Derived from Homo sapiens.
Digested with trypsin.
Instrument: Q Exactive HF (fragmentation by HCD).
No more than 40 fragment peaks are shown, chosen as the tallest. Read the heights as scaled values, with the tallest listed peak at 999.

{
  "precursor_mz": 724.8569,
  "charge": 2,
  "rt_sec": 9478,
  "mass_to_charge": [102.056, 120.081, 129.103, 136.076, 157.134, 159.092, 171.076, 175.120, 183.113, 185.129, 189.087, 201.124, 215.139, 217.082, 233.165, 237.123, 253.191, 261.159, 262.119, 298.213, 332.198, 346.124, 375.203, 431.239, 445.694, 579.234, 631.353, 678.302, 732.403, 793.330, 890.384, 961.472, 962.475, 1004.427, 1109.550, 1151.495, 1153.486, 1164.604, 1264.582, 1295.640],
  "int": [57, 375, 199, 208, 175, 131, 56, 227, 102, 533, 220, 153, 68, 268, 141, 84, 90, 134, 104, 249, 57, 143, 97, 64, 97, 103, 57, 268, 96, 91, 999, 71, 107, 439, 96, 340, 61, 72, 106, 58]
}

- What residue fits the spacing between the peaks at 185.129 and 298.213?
  The spacing of 113.084 matches leucine or isoleucine (L/I), whose residue mass is 113.084.

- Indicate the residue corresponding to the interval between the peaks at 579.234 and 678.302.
  The step is 99.068; valine (V) has residue mass 99.068 and matches it.

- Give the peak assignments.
  175.120 is y1 | 579.234 is y4 | 678.302 is y5 | 793.330 is y6 | 890.384 is y7 | 445.694 is y7^2 | 1004.427 is y8 | 1151.495 is y9 | 1264.582 is y10 | 185.129 is b2 | 298.213 is b3 | 157.134 is a2 | 233.165 is internal LF-CO | 261.159 is internal LF | 262.119 is internal FN | 332.198 is internal ALF | 375.203 is internal LFN | 120.081 is imm(F) | 159.092 is imm(W)

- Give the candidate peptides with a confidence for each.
  LALFNPDVCWDR 99%